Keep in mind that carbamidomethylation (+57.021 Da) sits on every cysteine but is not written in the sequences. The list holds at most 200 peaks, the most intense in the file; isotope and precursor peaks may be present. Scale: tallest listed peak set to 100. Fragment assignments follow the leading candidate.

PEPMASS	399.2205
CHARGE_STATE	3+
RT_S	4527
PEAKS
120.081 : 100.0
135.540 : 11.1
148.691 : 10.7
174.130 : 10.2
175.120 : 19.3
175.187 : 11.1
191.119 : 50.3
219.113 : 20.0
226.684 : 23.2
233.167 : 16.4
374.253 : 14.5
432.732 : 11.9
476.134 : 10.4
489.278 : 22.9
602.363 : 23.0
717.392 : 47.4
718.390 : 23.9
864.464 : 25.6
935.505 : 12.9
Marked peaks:
* 175.12 = y1 +R
* 374.25 = y3 +AK
* 489.28 = y4 +D
* 602.36 = y5 +L
* 717.39 = y6 +D
* 864.46 = y7 +F
* 432.73 = y7(2+)
* 935.51 = y8 +A
* 233.17 = a2
* 191.12 = int. FA-CO
* 219.11 = int. FA
* 120.08 = imm(F)
* 718.39 = y6 M+1
What it could be:
1. IFAFDLDAKR (0.99)
Precursor mass error: -0.0 ppm; Intensity explained: 83%; Backbone bonds with an ion: 7 of 9; Organism: Homo sapiens; Measured neutral mass: 1194.640 Da; Order not fixed by the main ion series: I1-F2, A8-K9

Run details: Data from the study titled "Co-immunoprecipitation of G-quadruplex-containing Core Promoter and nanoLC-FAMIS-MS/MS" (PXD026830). The sample derives from Homo sapiens. The sample: strain: HEK293T; material: nuclear extract; extract: pull-down with biotinylated G4-containing core promoter DNA; treatment: vehicle (DMSO). Proteolysis was carried out with trypsin. The mass spectrometer used was Orbitrap Exploris 480, with HCD as the fragmentation method.